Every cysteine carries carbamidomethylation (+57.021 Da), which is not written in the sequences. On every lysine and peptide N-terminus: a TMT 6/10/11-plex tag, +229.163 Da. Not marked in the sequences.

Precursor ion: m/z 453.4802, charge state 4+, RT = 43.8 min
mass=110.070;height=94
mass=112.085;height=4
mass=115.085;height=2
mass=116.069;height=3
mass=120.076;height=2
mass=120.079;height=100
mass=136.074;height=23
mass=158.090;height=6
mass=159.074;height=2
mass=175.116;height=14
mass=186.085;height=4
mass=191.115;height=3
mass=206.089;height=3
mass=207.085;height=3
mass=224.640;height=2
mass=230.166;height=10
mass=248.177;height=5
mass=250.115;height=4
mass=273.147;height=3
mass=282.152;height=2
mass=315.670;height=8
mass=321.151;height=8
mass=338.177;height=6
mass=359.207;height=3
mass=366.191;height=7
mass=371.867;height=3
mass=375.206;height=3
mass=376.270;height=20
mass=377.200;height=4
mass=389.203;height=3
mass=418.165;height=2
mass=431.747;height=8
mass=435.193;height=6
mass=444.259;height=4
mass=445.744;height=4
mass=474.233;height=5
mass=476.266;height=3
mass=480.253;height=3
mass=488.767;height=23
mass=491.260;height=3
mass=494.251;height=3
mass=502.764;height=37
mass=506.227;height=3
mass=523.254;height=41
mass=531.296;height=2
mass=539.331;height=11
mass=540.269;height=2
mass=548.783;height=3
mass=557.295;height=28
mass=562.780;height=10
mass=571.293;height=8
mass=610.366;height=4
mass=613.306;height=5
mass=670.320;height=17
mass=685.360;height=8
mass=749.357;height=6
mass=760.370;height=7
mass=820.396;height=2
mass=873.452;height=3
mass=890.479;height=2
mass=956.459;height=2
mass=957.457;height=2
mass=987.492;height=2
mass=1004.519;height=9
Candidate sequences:
#1 EDRFLNHFANYR - firm, 99%
Modifications: only the fixed ones; Intensity explained: 71%; Order not shown by the fragments: A9-N10
Peak assignments: Imm-H 110.07 | Imm-R-NH3 112.09 | Imm-F 120.08 | Imm-Y 136.07 | y1-NH3 158.09 | y1 175.12 | internal AN 186.09 | tag ion 230.17 | b3++ 315.67 | y2-NH3 321.15 | y2 338.18 | b1 359.21 | b4++ 389.20 | y3-NH3 435.19 | b5++ 445.74 | b2 474.23 | b6-NH3++ 494.25 | b6++ 502.76 | y4-NH3 506.23 | y4 523.25 | internal RFLN 531.30 | b7-NH3++ 562.78 | b7++ 571.29 | b3-NH3 613.31 | y5 670.32 | b4-NH3 760.37 | b5-NH3 873.45 | b5 890.48 | b6-NH3 987.49 | b6 1004.52

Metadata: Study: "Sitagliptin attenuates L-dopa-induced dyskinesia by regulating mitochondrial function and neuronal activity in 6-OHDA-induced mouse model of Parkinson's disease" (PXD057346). Derived from Mus musculus. Recorded for this sample: run type: fraction series; material: striatum; mixed conditions: vehicle + L-dopa and sitagliptin + L-dopa; fraction: fraction 01. Digestion enzyme: trypsin. Data were collected with HCD fragmentation on Orbitrap Exploris 240.